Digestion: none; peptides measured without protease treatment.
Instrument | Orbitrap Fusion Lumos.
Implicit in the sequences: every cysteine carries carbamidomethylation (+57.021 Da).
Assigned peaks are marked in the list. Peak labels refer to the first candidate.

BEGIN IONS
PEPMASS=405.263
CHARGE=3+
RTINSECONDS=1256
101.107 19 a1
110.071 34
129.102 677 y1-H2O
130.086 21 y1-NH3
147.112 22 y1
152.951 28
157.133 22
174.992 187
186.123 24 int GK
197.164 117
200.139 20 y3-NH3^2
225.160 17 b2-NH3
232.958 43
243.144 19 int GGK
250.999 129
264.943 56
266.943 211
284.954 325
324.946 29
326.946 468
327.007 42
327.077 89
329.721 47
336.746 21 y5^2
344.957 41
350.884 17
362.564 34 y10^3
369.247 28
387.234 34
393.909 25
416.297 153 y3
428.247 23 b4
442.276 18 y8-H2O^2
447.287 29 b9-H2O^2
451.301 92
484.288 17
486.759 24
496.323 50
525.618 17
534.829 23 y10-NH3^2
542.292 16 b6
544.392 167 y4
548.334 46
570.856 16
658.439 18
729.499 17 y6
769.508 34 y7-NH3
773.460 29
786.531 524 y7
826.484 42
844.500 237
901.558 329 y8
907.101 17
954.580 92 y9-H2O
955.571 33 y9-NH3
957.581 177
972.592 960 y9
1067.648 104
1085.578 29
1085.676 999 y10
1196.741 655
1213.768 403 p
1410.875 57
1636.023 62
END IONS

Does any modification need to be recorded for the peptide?
No, none to report.

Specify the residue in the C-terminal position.
The residue is lysine (K).

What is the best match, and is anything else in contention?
{"KIADGGKKLRK": "firm, 99%"}